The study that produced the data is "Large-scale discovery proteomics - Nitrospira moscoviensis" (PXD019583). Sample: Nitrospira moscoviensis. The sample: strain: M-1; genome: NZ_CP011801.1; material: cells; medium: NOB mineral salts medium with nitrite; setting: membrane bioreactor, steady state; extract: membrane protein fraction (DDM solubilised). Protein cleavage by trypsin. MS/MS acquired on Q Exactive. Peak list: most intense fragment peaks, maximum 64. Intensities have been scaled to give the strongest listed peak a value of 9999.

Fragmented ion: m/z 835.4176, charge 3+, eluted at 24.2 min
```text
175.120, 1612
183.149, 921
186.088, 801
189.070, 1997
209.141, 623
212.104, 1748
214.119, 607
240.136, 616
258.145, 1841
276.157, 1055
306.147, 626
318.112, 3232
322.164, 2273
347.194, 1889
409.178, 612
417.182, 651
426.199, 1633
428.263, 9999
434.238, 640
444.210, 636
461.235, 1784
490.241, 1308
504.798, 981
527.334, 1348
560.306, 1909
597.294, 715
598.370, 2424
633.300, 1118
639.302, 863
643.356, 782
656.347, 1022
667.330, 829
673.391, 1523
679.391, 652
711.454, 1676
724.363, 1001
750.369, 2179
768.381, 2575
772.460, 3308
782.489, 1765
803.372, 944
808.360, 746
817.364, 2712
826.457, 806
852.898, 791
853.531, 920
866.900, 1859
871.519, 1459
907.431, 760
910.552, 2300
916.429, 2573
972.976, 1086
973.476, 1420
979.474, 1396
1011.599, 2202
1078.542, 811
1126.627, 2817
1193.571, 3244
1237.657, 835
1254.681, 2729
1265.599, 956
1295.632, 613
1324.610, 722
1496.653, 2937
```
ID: [Formyl]-HRPTFTPNVDMGDHVVIVNAEK
How sure: leaning, 80%
Could also be: none found
Observed mass: 2503.231 Da
Assignments: {"186.09": "int(NA)", "189.07": "int(MG)", "212.10": "int(PN)", "214.12": "int(NV)", "258.15": "y2-H2O", "276.16": "y2", "322.16": "b2", "347.19": "y3", "426.20": "int(PNVD)", "444.21": "y4-NH3", "461.24": "y4", "490.24": "b8^2", "504.80": "y9^2", "560.31": "y5", "597.29": "b10^2", "656.35": "y12^2", "667.33": "b5", "673.39": "y6", "750.37": "b6-H2O", "768.38": "b6", "772.46": "y7", "808.36": "b14-H2O^2", "817.36": "b14^2", "866.90": "b15^2", "871.52": "y8", "907.43": "b16-H2O^2", "916.43": "b16^2", "972.98": "b17^2", "973.48": "b17^2+i", "979.47": "b8", "1078.54": "b9", "1193.57": "b10", "1324.61": "b11", "1496.65": "b13"}